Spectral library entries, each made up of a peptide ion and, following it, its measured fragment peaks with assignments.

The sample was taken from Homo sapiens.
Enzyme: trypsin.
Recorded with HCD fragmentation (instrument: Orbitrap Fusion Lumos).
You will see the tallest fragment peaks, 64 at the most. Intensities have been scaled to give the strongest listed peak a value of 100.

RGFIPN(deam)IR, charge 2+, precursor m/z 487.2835
<pre>
100.112: 2
110.071: 3
120.081: 7 = immonium F
129.066: 2
129.102: 9
130.086: 2
133.043: 1
136.075: 3
147.113: 2
155.082: 1
157.108: 2 = y_1-H2O
157.133: 3
171.076: 2
175.119: 10 = y_1
178.228: 1
185.128: 4
187.144: 2
197.128: 4
199.181: 2
201.123: 2
215.139: 3
229.154: 2
232.140: 2
233.165: 2
242.114: 2
246.127: 12
271.176: 2 = y_2-NH3
274.122: 3
288.203: 100 = y_2
298.213: 2
301.187: 3
335.149: 1
367.187: 1
402.722: 2
414.722: 2
446.288: 1 = a_4
460.255: 2
463.211: 1
464.211: 2
464.256: 3
470.236: 2
474.283: 3 = b_4
478.239: 1
533.925: 1
555.289: 2
577.295: 5
588.362: 1
614.378: 6
622.342: 2
647.822: 2
657.341: 2
669.337: 5 = b_6-NH3
676.364: 3
686.291: 1
686.363: 90 = b_6
733.368: 2
748.387: 2
770.424: 2
780.322: 2
785.416: 1
789.445: 3
817.457: 3 = y_7
860.485: 2
914.506: 2
</pre>
Confidence in the match: probable

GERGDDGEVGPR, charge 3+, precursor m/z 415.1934
<pre>
115.086: 4
127.050: 4
127.086: 5 = int(GP-CO)
129.066: 3
129.102: 15 = int(VG-CO)
130.050: 4
130.086: 5
136.075: 4
141.066: 5
143.081: 4
145.061: 3 = int(GD-CO)
145.097: 3
147.113: 4
155.081: 4 = int(GP)
157.097: 3 = int(VG)
158.092: 4 = y_1-NH3
159.076: 5 = a_2
165.100: 3 = y_3^2
171.076: 9
173.055: 3 = int(GD)
175.119: 21 = y_1
183.113: 7
187.071: 9 = b_2
188.103: 3
204.134: 4
214.634: 7 = y_4^2
255.145: 6 = y_2-NH3
258.091: 3
272.172: 18 = y_2
300.119: 5
302.098: 3 = int(DGE)
312.166: 6 = y_3-NH3
329.193: 100 = y_3
343.172: 4 = b_3
344.976: 18
369.073: 5
377.488: 5
377.823: 5
383.701: 4
396.158: 4
398.204: 3
399.654: 3 = b_8-H2O^2
405.489: 18
408.660: 3 = b_8^2
411.235: 3 = y_4-NH3
428.261: 67 = y_4
444.182: 3 = int(RGDD)
448.216: 3
515.221: 15 = b_5
517.255: 6
532.248: 4
539.293: 6 = y_5-H2O
557.225: 4
557.305: 6 = y_5
566.229: 7
612.237: 4 = b_6-H2O
630.247: 27 = b_6
669.257: 4 = b_7-H2O
684.313: 10
687.269: 40 = b_7
779.365: 3
788.317: 13 = a_8
798.300: 10 = b_8-H2O
816.311: 60 = b_8
</pre>
Confidence in the match: confident

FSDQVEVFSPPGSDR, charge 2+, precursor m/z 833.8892
<pre>
143.118: 33
147.113: 16
150.568: 10
150.577: 15
150.586: 32
150.597: 28
150.605: 17
150.615: 10
155.081: 11
171.076: 20
171.112: 22
173.128: 37
175.119: 28 = y_1
177.102: 11
178.223: 10
187.108: 10
201.123: 27
216.098: 13
240.134: 14
242.150: 24
244.092: 13
247.111: 10
258.145: 15
260.197: 9
268.129: 10
270.145: 16
297.156: 11
299.171: 26
300.155: 14
325.187: 9
353.218: 10
367.161: 12
412.255: 12
444.259: 13
453.247: 10
478.193: 16 = b_4
491.782: 10
531.252: 11 = y_5
532.241: 11
549.265: 10 = a_5
577.261: 12 = b_5
603.288: 11
610.295: 10 = y_6-H2O
628.305: 78 = y_6
650.288: 12
651.296: 22
679.337: 10
713.419: 28
715.336: 79 = y_7
816.345: 10
852.954: 10
862.405: 100 = y_8
961.473: 48 = y_9
982.554: 12
1013.545: 10
1061.491: 9
1072.501: 15 = y_10-H2O
1090.513: 94 = y_10
1114.589: 16
1154.518: 13
1189.580: 27 = y_11
1213.657: 22
1254.568: 12
1370.746: 15
</pre>
Confidence in the match: confident